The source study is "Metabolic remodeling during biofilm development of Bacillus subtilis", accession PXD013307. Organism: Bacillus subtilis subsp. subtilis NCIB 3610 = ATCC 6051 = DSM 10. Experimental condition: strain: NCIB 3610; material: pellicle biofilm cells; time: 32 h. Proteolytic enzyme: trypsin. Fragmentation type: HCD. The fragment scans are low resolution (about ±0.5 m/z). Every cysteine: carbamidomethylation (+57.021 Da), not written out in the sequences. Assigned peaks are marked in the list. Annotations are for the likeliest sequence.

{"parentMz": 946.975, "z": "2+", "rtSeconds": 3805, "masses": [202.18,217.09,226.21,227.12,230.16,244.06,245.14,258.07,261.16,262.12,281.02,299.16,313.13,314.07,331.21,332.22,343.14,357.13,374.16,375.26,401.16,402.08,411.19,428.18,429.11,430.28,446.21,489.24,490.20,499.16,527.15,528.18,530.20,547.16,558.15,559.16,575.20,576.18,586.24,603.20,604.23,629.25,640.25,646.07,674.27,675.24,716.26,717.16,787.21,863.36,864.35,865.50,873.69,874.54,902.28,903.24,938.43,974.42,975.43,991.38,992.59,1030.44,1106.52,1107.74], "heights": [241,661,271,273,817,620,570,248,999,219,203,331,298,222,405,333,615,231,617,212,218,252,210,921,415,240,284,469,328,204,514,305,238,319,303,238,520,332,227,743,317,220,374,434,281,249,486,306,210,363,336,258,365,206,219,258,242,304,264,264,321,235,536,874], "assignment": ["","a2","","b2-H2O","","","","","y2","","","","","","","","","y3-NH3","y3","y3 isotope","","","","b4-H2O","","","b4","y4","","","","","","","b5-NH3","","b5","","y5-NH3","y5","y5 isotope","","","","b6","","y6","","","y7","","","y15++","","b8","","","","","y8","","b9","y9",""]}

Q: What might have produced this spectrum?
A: FPSNEVLDQFLNDLNK
Chance of being right: 99%

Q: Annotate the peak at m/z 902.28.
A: The ion b8 gives the peak at m/z 902.28; it corresponds to the first 8 residues (FPSNEVLD), charge 1+.